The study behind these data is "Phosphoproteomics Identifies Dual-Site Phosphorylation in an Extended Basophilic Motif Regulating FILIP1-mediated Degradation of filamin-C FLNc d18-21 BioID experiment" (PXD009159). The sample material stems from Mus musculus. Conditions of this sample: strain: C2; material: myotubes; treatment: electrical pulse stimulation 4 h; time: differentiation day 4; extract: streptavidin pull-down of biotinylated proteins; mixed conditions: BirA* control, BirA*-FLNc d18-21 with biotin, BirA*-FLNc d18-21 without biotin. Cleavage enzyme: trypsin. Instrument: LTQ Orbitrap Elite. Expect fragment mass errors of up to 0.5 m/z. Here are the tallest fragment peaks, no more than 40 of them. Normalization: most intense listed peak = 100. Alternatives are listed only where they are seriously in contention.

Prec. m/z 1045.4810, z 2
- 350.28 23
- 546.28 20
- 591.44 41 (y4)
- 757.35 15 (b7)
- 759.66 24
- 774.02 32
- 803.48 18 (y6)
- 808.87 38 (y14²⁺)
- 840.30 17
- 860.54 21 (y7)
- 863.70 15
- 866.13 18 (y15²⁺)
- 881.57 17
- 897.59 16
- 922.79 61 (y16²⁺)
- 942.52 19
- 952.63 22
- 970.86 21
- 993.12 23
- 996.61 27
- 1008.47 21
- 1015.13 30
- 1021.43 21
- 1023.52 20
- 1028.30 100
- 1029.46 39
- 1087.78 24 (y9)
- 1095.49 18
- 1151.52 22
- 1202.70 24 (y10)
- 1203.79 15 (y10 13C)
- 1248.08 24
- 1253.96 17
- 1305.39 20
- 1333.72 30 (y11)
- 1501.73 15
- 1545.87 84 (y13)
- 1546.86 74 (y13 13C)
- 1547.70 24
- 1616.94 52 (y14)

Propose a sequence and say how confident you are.
MDINAPDMDVQGPDWHLK(+8), probability 99%

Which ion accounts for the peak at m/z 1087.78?
m/z 1087.78 is labelled y9, which refers to the last 9 residues (VQGPDWHLK), charge 1+.

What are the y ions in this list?
y4, y6, y7, y9, y10, y11, y13, y14, y15 and y16.

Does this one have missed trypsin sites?
It has none.